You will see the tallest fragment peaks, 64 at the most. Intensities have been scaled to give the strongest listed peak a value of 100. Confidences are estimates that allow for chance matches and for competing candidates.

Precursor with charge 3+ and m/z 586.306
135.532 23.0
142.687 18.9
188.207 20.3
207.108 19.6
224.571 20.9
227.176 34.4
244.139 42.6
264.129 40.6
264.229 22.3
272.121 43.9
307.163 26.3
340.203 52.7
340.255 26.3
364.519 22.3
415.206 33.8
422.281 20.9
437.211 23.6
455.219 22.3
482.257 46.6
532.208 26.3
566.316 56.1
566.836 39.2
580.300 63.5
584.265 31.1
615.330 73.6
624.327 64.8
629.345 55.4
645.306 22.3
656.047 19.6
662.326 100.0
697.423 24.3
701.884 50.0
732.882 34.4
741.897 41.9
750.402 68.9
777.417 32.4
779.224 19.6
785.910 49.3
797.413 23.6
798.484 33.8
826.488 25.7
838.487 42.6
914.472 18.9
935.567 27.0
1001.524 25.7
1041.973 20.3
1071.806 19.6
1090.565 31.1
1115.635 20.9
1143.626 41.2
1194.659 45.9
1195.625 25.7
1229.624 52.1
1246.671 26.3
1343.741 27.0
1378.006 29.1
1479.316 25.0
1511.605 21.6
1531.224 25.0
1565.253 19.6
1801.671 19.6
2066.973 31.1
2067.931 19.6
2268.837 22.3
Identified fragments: 662.326 y5; 566.316 y9(2+); 1246.671 y10; 701.884 y12(2+); 750.402 y13(2+); 785.910 y14(2+); 532.208 y4-NH3; 645.306 y5-NH3; 914.472 y7-NH3; 1001.524 y8-NH3; 1229.624 y10-NH3; 615.330 y10-NH3(2+); 741.897 y13-NH3(2+); 777.417 y14-NH3(2+); 580.300 precursor-H2O(3+); 272.121 internal GVD; 482.257 internal PGVDL
Assignment: DAAPGVDLSRILNEMR [0.90]
Molecular formula: C73H125N23O25S | Monoisotopic mass: 1755.8938 Da | Bond coverage: 6 of 15

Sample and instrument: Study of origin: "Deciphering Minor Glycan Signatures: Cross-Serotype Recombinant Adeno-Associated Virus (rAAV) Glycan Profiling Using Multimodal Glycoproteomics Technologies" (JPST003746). Recorded for this sample: organism: adeno-associated virus (recombinant vector); material: purified recombinant AAV vector preparation. Cleavage enzyme: Asp-N. MS used: timsTOF fleX MALDI-2.